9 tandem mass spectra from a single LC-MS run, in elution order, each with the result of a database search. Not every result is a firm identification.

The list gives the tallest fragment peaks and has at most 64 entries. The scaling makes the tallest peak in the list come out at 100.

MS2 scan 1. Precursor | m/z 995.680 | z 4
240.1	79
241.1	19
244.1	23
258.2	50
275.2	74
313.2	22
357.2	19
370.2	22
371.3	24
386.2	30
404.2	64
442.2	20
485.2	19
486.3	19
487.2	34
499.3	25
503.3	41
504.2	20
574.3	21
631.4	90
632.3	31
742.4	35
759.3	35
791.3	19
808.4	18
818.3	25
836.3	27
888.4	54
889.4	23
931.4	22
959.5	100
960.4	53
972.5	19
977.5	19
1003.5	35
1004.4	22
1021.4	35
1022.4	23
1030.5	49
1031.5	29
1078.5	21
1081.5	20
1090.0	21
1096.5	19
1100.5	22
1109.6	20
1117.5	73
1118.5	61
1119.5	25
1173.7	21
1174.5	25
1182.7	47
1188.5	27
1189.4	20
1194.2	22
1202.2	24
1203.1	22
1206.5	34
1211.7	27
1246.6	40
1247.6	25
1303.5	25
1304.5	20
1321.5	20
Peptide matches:
1) ETPWHGQGQGQDQDQDQDQGQGPSQESAAEQGAVEKQ selected as M+1 (confidence 0.90)
Interpreted peaks:
  275.2 y2
  404.2 y3
  503.3 y4
  574.3 y5
  631.4 y6
  759.3 y7
  888.4 y8
  959.5 y9
  1030.5 y10
  1117.5 y11
  1246.6 y12
  836.3 b7
  1021.4 b9
  1078.5 b10
  1206.5 b11
  1321.5 b12
  1090.0 b19^2+
  1182.7 b21^2+
  386.2 y3-H2O
  485.2 y4-H2O
  742.4 y7-NH3
  1100.5 y11-NH3
  818.3 b7-H2O
  1003.5 b9-H2O
  1188.5 b11-H2O
  1109.6 b20-H2O^2+
  1173.7 b21-H2O^2+
  808.4 y16^2+ or a7
  1303.5 b12-H2O or b24^2+
  632.3 y6 M+1
  889.4 y8 M+1
  960.4 y9 M+1
  1004.4 b9-H2O M+1
  1031.5 y10 M+1
  1247.6 y12 M+1

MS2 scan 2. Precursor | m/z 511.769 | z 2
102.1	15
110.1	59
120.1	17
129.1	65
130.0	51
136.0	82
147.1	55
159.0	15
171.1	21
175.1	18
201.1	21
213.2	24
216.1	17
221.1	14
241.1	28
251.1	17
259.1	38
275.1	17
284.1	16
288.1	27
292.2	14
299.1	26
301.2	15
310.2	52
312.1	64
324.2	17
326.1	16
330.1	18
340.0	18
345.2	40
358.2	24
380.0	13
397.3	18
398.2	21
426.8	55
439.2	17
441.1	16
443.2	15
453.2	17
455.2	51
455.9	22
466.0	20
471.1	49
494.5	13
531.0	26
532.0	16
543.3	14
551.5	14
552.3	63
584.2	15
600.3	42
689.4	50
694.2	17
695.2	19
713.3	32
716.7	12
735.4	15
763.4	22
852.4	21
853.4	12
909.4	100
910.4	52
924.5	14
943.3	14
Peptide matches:
1) IGYHLEYK (confidence 0.99)
Interpreted peaks:
  147.1 y1
  310.2 y2
  439.2 y3
  552.3 y4
  689.4 y5
  345.2 y5^2+
  852.4 y6
  426.8 y6^2+
  909.4 y7
  455.2 y7^2+
  171.1 b2
  471.1 b4
  584.2 b5
  713.3 b6
  129.1 y1-H2O
  292.2 y2-H2O
  453.2 b4-H2O
  443.2 a4
  110.1 imm(H)
  136.0 imm(Y)
  853.4 y6 M+1
  910.4 y7 M+1

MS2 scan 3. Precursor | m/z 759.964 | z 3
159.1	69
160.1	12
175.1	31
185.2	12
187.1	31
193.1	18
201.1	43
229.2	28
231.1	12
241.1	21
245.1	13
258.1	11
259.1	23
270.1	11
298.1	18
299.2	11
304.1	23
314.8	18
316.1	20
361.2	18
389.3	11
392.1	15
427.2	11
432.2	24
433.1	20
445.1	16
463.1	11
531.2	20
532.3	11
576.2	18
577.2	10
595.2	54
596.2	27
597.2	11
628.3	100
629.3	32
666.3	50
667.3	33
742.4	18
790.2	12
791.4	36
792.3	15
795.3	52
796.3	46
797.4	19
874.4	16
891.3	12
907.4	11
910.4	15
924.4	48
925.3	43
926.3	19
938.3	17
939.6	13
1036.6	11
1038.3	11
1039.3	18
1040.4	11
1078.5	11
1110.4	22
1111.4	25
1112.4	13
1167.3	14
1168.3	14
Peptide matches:
1) EEGYDEGEEEWEEAYQER selected as M+1 (confidence 0.99)
Interpreted peaks:
  175.1 y1
  304.1 y2
  432.2 y3
  595.2 y4
  666.3 y5
  795.3 y6
  924.4 y7
  1110.4 y8
  259.1 b2
  316.1 b3
  1038.3 b9
  1167.3 b10
  907.4 y7-NH3
  241.1 b2-H2O
  576.2 b5-H2O
  891.3 b8-H2O
  231.1 a2
  298.1 b3-H2O or y4^2+
  159.1 imm(W)
  596.2 y4 M+1

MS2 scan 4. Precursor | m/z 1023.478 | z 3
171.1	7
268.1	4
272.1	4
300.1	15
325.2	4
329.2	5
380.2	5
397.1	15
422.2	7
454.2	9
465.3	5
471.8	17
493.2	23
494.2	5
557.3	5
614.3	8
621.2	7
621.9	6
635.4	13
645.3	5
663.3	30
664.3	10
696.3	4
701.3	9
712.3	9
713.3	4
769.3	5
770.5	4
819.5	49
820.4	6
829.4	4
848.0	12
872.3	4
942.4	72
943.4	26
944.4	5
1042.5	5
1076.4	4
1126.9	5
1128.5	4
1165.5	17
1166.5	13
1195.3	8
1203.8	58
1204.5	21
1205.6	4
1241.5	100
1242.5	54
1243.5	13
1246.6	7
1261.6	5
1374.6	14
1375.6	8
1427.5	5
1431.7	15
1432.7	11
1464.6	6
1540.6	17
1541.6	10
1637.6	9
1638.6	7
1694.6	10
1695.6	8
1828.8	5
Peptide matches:
1) GLPGPP[Oxidation]GAPGPQGFQGPP[Oxidation]GEP[Oxidation]GEP[Oxidation]GASGPMGPR (confidence 0.70)
Interpreted peaks:
  272.1 y2
  329.2 y3
  557.3 y5
  614.3 y6
  701.3 y7
  829.4 y9
  942.4 y10
  471.8 y10^2+
  1128.5 y12
  1241.5 y13
  621.2 y13^2+
  1427.5 y15
  1540.6 y16
  1637.6 y17
  819.5 y17^2+
  1694.6 y18
  848.0 y18^2+
  1203.8 y25^2+
  171.1 b2
  268.1 b3
  325.2 b4
  422.2 b5
  663.3 b8
  1042.5 b12
  1246.6 b14
  1374.6 b15
  1431.7 b16
  645.3 b8-H2O
  635.4 a8
  664.3 b8 M+1
  943.4 y10 M+1
  1242.5 y13 M+1
  1375.6 b15 M+1
  1432.7 b16 M+1
  1541.6 y16 M+1
  1638.6 y17 M+1
  1695.6 y18 M+1

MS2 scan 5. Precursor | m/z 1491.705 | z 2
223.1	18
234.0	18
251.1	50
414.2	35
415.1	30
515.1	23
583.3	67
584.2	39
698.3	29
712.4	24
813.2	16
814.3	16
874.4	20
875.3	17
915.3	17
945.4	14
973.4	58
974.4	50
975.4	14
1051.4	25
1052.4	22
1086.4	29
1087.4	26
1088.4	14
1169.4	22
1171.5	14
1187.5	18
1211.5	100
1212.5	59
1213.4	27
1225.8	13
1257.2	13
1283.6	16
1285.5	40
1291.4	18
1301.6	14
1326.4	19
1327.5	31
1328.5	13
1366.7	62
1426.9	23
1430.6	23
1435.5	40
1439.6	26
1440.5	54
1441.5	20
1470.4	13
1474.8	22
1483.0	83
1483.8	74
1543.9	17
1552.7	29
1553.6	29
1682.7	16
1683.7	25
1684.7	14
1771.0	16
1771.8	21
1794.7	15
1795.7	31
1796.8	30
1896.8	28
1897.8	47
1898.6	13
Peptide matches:
1) IHYTN[Deamidated]TSGVLTLEILDC[Carbamidomethyl]HTDDSGTYR (confidence 0.45)
2) IHYTNTSGVLTLEILDC[Carbamidomethyl]HTDDSGTYR selected as M+1 (confidence 0.45)
Interpreted peaks under the best match:
  583.3 y5
  698.3 y6
  813.2 y7
  1051.4 y9
  1211.5 y10
  1326.4 y11
  1439.6 y12
  1552.7 y13
  1794.7 y15
  1285.5 y23^2+
  1366.7 y24^2+
  1435.5 y25^2+
  251.1 b2
  414.2 b3
  515.1 b4
  875.3 b8
  1301.6 b12
  1430.6 b13
  1543.9 b14
  1771.8 b16
  1171.5 b11-NH3
  1283.6 b12-H2O
  223.1 a2
  1483.0 parent-H2O^2+
  1212.5 y10 M+1
  1553.6 y13 M+1

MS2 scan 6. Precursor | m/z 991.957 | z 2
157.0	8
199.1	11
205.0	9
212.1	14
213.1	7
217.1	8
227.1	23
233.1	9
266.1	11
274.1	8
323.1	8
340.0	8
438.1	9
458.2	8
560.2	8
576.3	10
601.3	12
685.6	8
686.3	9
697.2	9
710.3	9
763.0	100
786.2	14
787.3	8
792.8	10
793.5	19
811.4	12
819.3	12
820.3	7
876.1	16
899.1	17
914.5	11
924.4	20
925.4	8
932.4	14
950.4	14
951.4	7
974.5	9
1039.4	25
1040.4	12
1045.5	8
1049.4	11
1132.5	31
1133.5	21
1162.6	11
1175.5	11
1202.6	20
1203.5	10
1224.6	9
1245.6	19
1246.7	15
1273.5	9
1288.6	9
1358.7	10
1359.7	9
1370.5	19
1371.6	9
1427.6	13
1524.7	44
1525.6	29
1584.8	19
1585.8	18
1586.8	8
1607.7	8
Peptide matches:
1) TMPEPGPAYDLTFC[Carbamidomethyl]EVR (confidence 0.99)
Interpreted peaks:
  274.1 y2
  811.4 y6
  924.4 y7
  1039.4 y8
  1202.6 y9
  1370.5 y11
  686.3 y11^2+
  1427.6 y12
  1524.7 y13
  763.0 y13^2+
  876.1 y15^2+
  233.1 b2
  157.0 y1-H2O
  205.0 a2
  710.3 y5 or b7
  1273.5 b12 or y10
  925.4 y7 M+1
  1040.4 y8 M+1
  1203.5 y9 M+1
  1371.6 y11 M+1
  1525.6 y13 M+1

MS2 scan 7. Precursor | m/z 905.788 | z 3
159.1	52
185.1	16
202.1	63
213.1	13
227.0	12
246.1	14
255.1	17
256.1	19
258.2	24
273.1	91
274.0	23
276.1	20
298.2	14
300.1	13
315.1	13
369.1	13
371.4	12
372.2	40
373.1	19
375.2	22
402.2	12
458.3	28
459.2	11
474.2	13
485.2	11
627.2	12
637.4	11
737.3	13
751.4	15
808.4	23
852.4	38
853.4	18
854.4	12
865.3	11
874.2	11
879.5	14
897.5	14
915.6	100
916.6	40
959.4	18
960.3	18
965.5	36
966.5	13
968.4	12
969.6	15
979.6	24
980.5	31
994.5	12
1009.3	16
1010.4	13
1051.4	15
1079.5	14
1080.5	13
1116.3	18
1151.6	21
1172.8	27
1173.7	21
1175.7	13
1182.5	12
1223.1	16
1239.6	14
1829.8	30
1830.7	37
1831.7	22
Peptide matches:
1) NSAVISWKPPAD[Dehydrated]DGGSWITNYVVEK (confidence 0.35)
2) NSAVISWKPPADD[Dehydrated]GGSWITNYVVEK (confidence 0.35)
3) NSAVISWKPPADDGGS[Dehydrated]WITNYVVEK (confidence 0.15)
Interpreted peaks under the best match:
  276.1 y2
  375.2 y3
  474.2 y4
  637.4 y5
  751.4 y6
  852.4 y7
  965.5 y8
  1829.8 y17
  915.6 y17^2+
  979.6 y18^2+
  1116.3 y20^2+
  1172.8 y21^2+
  202.1 b2
  273.1 b3
  372.2 b4
  485.2 b5
  255.1 b3-H2O
  256.1 b3-NH3
  1151.6 y9 or b11
  159.1 imm(W)
  853.4 y7 M+1
  1830.7 y17 M+1

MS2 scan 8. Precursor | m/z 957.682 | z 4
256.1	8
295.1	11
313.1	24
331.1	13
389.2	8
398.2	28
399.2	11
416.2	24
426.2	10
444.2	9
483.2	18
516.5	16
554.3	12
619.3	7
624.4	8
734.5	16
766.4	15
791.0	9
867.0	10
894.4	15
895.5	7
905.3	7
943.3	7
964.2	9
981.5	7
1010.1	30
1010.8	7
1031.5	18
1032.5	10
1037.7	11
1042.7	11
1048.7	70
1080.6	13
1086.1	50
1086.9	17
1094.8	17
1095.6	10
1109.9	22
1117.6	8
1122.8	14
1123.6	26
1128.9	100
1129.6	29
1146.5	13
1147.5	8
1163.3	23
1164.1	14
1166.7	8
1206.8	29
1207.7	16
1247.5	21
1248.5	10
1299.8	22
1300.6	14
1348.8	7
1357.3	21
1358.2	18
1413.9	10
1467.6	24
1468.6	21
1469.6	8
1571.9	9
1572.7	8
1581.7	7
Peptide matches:
1) EGSGIGAIDSNLDWSHNFTNMLGYTDHQFTELTR selected as M+1 (confidence 0.25)
2) EGSGIGAIDSN[Deamidated]LDWSHNFTNMLGYTDHQFTELTR (confidence 0.25)
3) EGSGIGAIDSNLDWSHN[Deamidated]FTNMLGYTDHQFTELTR (confidence 0.20)
4) EGSGIGAIDSNLDWSHNFTN[Deamidated]MLGYTDHQFTELTR (confidence 0.10)
Interpreted peaks under the best match:
  389.2 y3
  619.3 y5
  766.4 y6
  894.4 y7
  1031.5 y8
  516.5 y8^2+
  1146.5 y9
  1247.5 y10
  624.4 y10^2+
  1467.6 y12
  734.5 y12^2+
  791.0 y13^2+
  964.2 y16^2+
  1037.7 y17^2+
  1094.8 y18^2+
  1163.3 y19^2+
  1206.8 y20^2+
  1299.8 y21^2+
  867.0 y21^3+
  1357.3 y22^2+
  905.3 y22^3+
  1413.9 y23^2+
  1010.1 y25^3+
  1571.9 y26^2+
  1086.1 y27^3+
  1128.9 y29^3+
  331.1 b4
  444.2 b5
  256.1 b3-H2O
  313.1 b4-H2O
  426.2 b5-H2O
  483.2 b6-H2O
  554.3 b7-H2O
  416.2 a5
  895.5 y7 M+1
  1032.5 y8 M+1
  1147.5 y9 M+1
  1248.5 y10 M+1
  1468.6 y12 M+1

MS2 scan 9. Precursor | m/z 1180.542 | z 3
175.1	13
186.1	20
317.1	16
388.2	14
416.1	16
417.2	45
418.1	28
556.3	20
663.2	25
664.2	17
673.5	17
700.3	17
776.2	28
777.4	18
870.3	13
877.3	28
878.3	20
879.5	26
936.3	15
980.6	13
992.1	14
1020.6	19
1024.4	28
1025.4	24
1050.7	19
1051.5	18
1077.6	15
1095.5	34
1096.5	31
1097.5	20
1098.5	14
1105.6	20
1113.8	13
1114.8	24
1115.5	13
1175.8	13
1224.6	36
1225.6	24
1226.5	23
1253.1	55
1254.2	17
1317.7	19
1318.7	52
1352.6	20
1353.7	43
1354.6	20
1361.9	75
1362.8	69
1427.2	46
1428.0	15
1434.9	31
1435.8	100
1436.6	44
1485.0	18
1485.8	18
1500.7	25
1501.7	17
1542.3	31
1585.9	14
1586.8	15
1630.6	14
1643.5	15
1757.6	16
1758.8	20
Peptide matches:
1) AGGANSNVFSMFEQTQIQEFKEAFTIMDQN[Deamidated]R (confidence 0.55)
2) AGGANSNVFSMFEQTQIQEFKEAFTIMDQ[Deamidated]NR (confidence 0.30)
3) AGGANSNVFSMFEQTQIQ[Deamidated]EFKEAFTIMDQNR (confidence 0.05)
Interpreted peaks under the best match:
  175.1 y1
  1353.7 y11
  1500.7 y12
  1757.6 y14
  936.3 y15^2+
  1050.7 y17^2+
  1114.8 y18^2+
  1361.9 y22^2+
  1434.9 y23^2+
  1485.0 y24^2+
  1095.5 y27^3+
  186.1 b3
  1020.6 b19^2+
  1105.6 y18-H2O^2+
  1352.6 y22-H2O^2+
  877.3 a10
  879.5 y14^2+ or y21^3+
  1354.6 y11 M+1
  1501.7 y12 M+1
  1758.8 y14 M+1

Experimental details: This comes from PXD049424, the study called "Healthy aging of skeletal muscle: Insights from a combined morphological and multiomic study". Sampled organism(s): Homo sapiens. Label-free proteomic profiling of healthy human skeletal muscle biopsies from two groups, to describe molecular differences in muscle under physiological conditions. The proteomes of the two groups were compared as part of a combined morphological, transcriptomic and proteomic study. The proteins had been digested by trypsin. Data were collected with HCD fragmentation on Orbitrap Fusion Lumos. Fragment masses are of low resolution, good to about 0.5 m/z.